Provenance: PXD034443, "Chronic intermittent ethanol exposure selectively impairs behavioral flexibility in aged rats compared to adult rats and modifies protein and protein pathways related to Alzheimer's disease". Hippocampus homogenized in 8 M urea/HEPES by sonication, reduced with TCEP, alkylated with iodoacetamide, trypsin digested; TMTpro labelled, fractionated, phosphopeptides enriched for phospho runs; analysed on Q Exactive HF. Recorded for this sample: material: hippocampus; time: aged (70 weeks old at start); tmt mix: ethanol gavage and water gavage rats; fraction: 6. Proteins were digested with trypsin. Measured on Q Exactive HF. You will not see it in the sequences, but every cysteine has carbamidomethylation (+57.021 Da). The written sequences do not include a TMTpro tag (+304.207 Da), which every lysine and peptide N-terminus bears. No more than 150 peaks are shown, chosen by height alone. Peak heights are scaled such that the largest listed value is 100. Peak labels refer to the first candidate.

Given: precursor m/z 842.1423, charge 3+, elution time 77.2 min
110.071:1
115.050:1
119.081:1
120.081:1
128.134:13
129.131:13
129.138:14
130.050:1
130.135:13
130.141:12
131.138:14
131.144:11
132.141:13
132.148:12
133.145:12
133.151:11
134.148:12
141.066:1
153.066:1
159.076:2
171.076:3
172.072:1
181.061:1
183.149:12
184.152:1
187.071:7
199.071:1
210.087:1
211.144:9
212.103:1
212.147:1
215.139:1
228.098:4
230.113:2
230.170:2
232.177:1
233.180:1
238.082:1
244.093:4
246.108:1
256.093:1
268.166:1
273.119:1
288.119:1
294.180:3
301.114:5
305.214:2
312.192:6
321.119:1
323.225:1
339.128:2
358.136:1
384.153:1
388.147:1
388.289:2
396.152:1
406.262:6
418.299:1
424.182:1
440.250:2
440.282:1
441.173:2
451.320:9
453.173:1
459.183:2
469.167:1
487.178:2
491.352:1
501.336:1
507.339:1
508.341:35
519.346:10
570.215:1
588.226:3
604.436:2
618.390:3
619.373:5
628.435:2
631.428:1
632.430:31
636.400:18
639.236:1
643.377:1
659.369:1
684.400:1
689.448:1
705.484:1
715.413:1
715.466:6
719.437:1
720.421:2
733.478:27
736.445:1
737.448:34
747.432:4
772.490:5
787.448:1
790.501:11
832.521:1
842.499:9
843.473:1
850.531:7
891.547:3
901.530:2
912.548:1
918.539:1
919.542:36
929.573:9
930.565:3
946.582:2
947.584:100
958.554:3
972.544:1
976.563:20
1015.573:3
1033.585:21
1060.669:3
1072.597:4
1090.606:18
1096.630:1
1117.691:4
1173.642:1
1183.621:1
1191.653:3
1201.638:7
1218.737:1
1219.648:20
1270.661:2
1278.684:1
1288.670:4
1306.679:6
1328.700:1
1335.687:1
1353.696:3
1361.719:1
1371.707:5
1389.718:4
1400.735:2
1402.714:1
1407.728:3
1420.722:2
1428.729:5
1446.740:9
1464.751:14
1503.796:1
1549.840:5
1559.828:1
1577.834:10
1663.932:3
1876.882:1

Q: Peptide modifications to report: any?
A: The answer is no.

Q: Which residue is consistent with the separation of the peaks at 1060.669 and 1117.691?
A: A residue mass of 57.021, that of glycine (G), matches the observed gap of 57.022.

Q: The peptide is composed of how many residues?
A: The peptide has 20 residues.

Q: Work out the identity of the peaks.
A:
451.320 y1 +K
508.341 y2 +G
636.400 y3 +Q
737.448 y4 +T
850.531 y5 +L
947.584 y6 +P
1060.669 y7 +L
1117.691 y8 +G
1218.737 y9 +T
406.262 b1 +T
519.346 b2 +L
632.430 b3 +L
733.478 b4 +T
790.501 b5 +G
919.542 b6 +E
976.563 b7 +G
1033.585 b8 +G
1090.606 b9 +G
1219.648 b10 +E
1306.679 b11 +S
1407.728 b12 +T
1464.751 b13 +G
1577.834 b14 +L
618.390 y3-H2O
619.373 y3-NH3
719.437 y4-H2O
720.421 y4-NH3
832.521 y5-H2O
929.573 y6-H2O
930.565 y6-NH3
501.336 b2-H2O
715.466 b4-H2O
772.490 b5-H2O
901.530 b6-H2O
958.554 b7-H2O
1015.573 b8-H2O
1072.597 b9-H2O
1201.638 b10-H2O
1288.670 b11-H2O
1389.718 b12-H2O
1446.740 b13-H2O
1559.828 b14-H2O
491.352 a2
604.436 a3
705.484 a4
891.547 a6
1191.653 a10
1278.684 a11
1549.840 a14
115.050 int. GG
141.066 int. TG-H2O
159.076 int. TG
172.072 int. GGG
183.149 int. LP-CO
187.071 int. GE
211.144 int. LP
212.103 int. TQ-H2O
215.139 int. LT
228.098 int. STG-H2O
230.113 int. TQ
244.093 int. GEG
246.108 int. STG
268.166 int. GLP
288.119 int. TGE
294.180 int. PLT-H2O
301.114 int. GEGG
312.192 int. PLT
440.250 int. PLTQ
305.214 intact tag
128.134 reporter ion
129.131 reporter ion
129.138 reporter ion
130.135 reporter ion
130.141 reporter ion
131.138 reporter ion
131.144 reporter ion
132.141 reporter ion
132.148 reporter ion
133.145 reporter ion
133.151 reporter ion
134.148 reporter ion
184.152 int. LP-CO iso1
212.147 int. LP iso1

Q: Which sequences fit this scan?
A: TLLTGEGGGESTGLPLTQGK 99%

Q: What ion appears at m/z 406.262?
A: m/z 406.262: b1, the first residue (T), charge 1+.